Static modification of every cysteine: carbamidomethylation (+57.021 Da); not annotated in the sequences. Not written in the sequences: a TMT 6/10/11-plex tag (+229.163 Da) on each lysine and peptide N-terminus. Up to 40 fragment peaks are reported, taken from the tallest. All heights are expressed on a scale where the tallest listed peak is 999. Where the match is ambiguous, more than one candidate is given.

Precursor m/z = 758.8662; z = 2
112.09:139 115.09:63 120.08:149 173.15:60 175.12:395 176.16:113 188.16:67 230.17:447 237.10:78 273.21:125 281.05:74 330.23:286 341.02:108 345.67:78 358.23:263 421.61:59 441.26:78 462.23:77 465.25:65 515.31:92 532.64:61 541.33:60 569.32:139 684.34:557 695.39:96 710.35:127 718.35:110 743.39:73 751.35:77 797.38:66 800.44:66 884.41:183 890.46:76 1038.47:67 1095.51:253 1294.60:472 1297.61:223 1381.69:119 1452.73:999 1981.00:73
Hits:
1. QM[+15.9949]QSSFTASER (firm)
Formula: C59[13C]4H102N17[15N]O23S
Monoisotopic mass: 1515.7190 Da
Precursor error: -0.8 ppm
Share of listed intensity explained: 42%
Bonds covered: 6 of 10
Precursor neutral mass: 1515.718 Da
Residues the ladder does not order: M2-Q3, F6-T7, A8-E10
Peaks accounted for:
| m/z | ion |
|---|---|
| 112.09 | immonium R-NH3 |
| 120.08 | immonium F |
| 175.12 | y1+ |
| 230.17 | tag ion |
| 330.23 | a1+ |
| 358.23 | b1+ |
| 441.26 | b2-CH4SO+ |
| 462.23 | y4+ |
| 569.32 | b3-CH4SO+ |
| 710.35 | y6+ |
| 743.39 | b5-CH4SO+ |
| 797.38 | y7+ |
| 884.41 | y8+ |
| 890.46 | b6-CH4SO+ |
| 1038.47 | b7-NH3+ |
| 1095.51 | y10-CH4SO+ |

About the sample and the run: Source organism: Mus musculus. Experimental condition: material: liver; mixed tmt channels: wild type and ob/ob liver. Digested with trypsin. Instrument | Orbitrap Astral. Fragment peaks have been charge-reduced to 1+ wherever their charge could be determined.